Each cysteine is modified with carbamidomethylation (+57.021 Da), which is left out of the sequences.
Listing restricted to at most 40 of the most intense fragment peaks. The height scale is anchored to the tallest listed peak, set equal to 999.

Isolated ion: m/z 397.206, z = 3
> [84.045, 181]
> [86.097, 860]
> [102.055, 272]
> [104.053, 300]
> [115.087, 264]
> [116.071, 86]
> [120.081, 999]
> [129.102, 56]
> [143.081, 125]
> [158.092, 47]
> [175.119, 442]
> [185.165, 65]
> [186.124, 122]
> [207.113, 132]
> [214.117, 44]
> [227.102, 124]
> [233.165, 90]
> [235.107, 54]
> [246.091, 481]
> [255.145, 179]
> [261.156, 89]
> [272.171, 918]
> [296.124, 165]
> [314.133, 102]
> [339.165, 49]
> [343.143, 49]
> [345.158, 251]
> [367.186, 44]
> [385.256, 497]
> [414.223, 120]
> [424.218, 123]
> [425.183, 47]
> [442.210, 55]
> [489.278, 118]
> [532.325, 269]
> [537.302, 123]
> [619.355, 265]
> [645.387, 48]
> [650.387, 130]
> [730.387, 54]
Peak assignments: 175.119 = y(1) +R; 272.171 = y(2) +P; 385.256 = y(3) +L; 532.325 = y(4) +F; 619.355 = y(5) +S; 246.091 = b(2) +MN; 345.158 = b(3) +V; 442.210 = b(4) +P; 158.092 = y(1)-NH3; 255.145 = y(2)-NH3; 730.387 = y(6)-H2O; 414.223 = y(7)-H2O^2; 425.183 = b(4)-NH3; 186.124 = int. NV-CO; 207.113 = int. SF-CO; 214.117 = int. NV; 227.102 = int. PE; 235.107 = int. SF; 296.124 = int. PES-H2O; 314.133 = int. PES; 84.045 = immonium E-H2O; 86.097 = immonium L/I; 102.055 = immonium E; 104.053 = immonium M; 120.081 = immonium F
Proposed peptide: MNVPESFLPR (prob. 99%)
Backbone bonds with an ion: 8 of 9 | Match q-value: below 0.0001 | From protein: Vitellogenin (NEMVEDRAFT_v1g205229, A7S177) | Protein's organism: Nematostella vectensis | Observed mass: 1188.596 Da | Residues the ladder does not order: M1-N2

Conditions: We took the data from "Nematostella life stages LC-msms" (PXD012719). Origin (species): Nematostella vectensis. Eggs dejellied with cysteine; lysis in 8 M urea/ammonium bicarbonate, DTT/iodoacetamide, trypsin digestion, C18 StageTip desalting; nanoUHPLC 180-min gradient on 50 cm PepMap C18, Q Exactive Plus, data-dependent top-15 HCD. The proteins had been digested by trypsin. The fragments were produced by HCD.